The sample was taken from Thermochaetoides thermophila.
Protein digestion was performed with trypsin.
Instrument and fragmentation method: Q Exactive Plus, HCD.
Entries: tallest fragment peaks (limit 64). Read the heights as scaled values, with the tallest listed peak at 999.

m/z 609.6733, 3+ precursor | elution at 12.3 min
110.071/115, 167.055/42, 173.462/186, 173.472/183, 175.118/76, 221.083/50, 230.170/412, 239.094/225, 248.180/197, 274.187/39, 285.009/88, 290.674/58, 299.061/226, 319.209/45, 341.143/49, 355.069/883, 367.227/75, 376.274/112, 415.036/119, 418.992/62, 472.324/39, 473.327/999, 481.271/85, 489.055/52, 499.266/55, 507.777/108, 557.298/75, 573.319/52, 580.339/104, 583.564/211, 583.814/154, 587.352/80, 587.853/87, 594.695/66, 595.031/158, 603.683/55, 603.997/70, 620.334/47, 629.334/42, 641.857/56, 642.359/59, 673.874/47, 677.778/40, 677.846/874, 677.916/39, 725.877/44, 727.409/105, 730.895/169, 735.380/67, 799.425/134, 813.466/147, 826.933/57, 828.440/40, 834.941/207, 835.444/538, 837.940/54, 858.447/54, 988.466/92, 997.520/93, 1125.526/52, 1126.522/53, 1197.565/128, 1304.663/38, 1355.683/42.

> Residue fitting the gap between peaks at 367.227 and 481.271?
gap=114.044; residue=asparagine (N); residue mass=114.043

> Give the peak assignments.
{"imm(H)": 110.071, "cleaved tag": 230.170, "b_3++": 290.674, "internal PQD": 341.143, "b_1+": 367.227, "y_1+": 376.274, "y_2+": 473.327, "b_2+": 481.271, "b_6-NH3++": 499.266, "b_6++": 507.777, "b_3+": 580.339, "precursor-NH3+++": 603.997, "b_8++": 620.334, "y_9++": 673.874, "b_9++": 677.846, "b_4+": 727.409, "y_10++": 730.895, "y_5+": 813.466, "b_5+": 858.447, "b_6-NH3+": 997.520}

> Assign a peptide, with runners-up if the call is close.
(+229.16)-HNVFMRPQDPK(+229.16) (prob. 0.99)